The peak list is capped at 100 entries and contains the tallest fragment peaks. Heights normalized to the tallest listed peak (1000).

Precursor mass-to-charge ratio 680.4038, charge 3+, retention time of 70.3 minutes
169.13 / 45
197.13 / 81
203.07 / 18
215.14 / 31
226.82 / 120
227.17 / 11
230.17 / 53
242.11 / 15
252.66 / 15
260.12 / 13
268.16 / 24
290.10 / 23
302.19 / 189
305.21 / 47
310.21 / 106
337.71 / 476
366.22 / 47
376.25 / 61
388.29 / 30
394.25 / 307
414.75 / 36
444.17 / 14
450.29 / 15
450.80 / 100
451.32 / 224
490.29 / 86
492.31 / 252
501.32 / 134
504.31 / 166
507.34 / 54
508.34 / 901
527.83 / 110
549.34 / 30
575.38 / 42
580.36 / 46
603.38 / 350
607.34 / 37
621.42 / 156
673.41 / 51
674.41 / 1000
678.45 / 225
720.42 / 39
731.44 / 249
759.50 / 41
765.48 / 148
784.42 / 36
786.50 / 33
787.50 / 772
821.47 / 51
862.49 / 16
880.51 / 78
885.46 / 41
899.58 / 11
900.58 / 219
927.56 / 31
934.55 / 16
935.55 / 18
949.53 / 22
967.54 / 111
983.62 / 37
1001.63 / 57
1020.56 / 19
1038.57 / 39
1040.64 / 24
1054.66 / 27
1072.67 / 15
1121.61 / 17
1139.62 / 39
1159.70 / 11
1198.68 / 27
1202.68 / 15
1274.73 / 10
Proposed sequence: (tmtpro)-AQVAIITASDSGIGK(tmtpro), 0.99
PTMs: a TMTpro tag on the N-terminus and a TMTpro tag on K15
Elemental formula: C77[13C]14H157N19[15N]4O28
Theoretical neutral mass: 2038.1920 Da
Precursor mass error: -1.2 ppm
Share of listed intensity explained: 63%
Bonds covered: 14 of 14
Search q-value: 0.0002
Observed mass: 2038.190 Da
Ions assigned: 674.41 = b4 | 508.34 = y2 | 787.50 = b5 | 603.38 = b3 | 678.45 = y4 | 451.32 = y1 | 900.58 = b6 | 504.31 = b2 | 621.42 = y3 | 765.48 = y5 | 967.54 = y7 | 197.13 = internal IT-H2O | 880.51 = y6 | 376.25 = b1 | 1001.63 = b7 | 305.21 = cleaved tag | 575.38 = a3 | 759.50 = a5 | 1038.57 = y8 | 1139.62 = y9 | 983.62 = b7-H2O | 215.14 = internal IT | 1054.66 = b8-H2O | 290.10 = internal SDS | 949.53 = y7-H2O | 1020.56 = y8-H2O | 203.07 = internal SD | 1121.61 = y9-H2O | 862.49 = y6-H2O | 242.11 = internal TAS-H2O | 1072.67 = b8 | 260.12 = internal TAS | 227.17 = internal II | 1159.70 = b9 | 1274.73 = b10

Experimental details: The peptides come from proteins digested with trypsin. Acquisition was done on Orbitrap Fusion Lumos.